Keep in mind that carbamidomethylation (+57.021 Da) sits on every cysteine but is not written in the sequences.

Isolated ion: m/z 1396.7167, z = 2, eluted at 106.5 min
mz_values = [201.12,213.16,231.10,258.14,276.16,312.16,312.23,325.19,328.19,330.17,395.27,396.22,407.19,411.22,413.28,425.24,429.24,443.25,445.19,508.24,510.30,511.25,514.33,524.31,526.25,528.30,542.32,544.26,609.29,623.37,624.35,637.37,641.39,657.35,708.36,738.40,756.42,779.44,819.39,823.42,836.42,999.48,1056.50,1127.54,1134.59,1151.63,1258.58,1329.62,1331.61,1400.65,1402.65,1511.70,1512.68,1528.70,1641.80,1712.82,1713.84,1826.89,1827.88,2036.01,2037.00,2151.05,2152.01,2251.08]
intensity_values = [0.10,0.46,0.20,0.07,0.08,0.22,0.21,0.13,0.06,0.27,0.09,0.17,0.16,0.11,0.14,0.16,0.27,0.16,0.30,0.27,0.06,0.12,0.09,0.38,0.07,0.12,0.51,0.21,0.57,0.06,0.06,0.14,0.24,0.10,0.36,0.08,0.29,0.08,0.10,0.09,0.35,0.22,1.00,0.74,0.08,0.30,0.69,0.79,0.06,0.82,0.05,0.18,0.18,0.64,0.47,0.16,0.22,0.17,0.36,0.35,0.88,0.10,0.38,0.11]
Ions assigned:
  276.16 y2
  407.19 y3
  508.24 y4
  609.29 y5
  708.36 y6
  836.42 y7
  999.48 y8
  1056.50 y9
  1127.54 y10
  1258.58 y11
  1329.62 y12
  1400.65 y13
  1528.70 y14
  1641.80 y15
  1712.82 y16
  1826.89 y17
  2037.00 y19
  213.16 b2
  312.23 b3
  413.28 b4
  542.32 b5
  641.39 b6
  756.42 b7
  1151.63 b11
  258.14 y2-H2O
  819.39 y7-NH3
  1511.70 y14-NH3
  395.27 b4-H2O
  524.31 b5-H2O
  623.37 b6-H2O
  738.40 b7-H2O
  1134.59 b11-NH3
  514.33 a5
  201.12 int. VT
  231.10 int. TE
  312.16 int. VDP
  325.19 int. PIN
  330.17 int. VTE
  396.22 int. PINA
  425.24 int. VDPI
  429.24 int. VTEV
  443.25 int. IVTE
  445.19 int. TEVD
  637.37 int. PINALQ
  1713.84 y16 M+1
  1827.88 y17 M+1
Proposed sequence: VIVTEVDPINALQAAMAGYQVTTMEK
Confidence in the match: 99%
Next best: none close
Calculated mass: 2791.4136 Da; Matched intensity: 86%; Cleavages seen: 22 of 25; Protein: Adenosylhomocysteinase (SMACR_03032, A0A8S8ZTV9)

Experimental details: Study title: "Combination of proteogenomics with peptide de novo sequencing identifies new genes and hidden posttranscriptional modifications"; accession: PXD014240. In terms of species, the sample is from Sordaria macrospora. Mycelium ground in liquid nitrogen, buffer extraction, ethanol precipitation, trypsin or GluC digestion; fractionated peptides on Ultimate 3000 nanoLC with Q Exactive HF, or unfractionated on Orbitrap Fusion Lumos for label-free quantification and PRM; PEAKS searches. Conditions of this sample: strain: R19027 (wild type); genotype: wild type; genome: PRJNA391581; material: mycelium; time: 7 days; medium: BMM liquid medium; method: trypsin digestion, pH 8. Protein cleavage by trypsin.